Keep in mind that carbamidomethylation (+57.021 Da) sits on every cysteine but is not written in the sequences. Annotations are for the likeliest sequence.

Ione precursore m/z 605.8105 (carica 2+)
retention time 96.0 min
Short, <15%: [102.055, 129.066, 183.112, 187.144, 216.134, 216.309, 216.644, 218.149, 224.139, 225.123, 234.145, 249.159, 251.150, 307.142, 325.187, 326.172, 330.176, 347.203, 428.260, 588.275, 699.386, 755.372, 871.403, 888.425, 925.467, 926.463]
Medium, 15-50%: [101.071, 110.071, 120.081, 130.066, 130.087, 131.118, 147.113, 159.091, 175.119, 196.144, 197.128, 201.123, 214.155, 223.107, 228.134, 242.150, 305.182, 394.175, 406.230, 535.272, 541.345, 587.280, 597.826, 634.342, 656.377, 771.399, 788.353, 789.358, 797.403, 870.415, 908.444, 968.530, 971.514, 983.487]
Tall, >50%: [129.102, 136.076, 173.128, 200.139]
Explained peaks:
ion	m/z
y1	147.11
y2	234.15
y6	755.37
y8	983.49
b2	228.13
y1-H2O	129.10
y1-NH3	130.09
y2-H2O	216.13
a2	200.14
immonium F	120.08
Proposed sequence: NLLDKDMFSK
Certainty: very high, 99%
Modifications: none; Formula: C53H87N13O17S; Intensity explained: 21%; Bonds covered: 4 of 9; Protein match: Copine-5 (CPNE5, Q9HCH3); Residues: 33-42

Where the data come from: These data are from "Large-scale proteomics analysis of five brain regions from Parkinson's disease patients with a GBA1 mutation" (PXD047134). Origin (species): Homo sapiens. Experimental condition: material: brain tissue; clinical group: idiopathic Parkinson's disease. The proteins had been digested by trypsin. MS/MS on Q Exactive HF, fragmentation by HCD.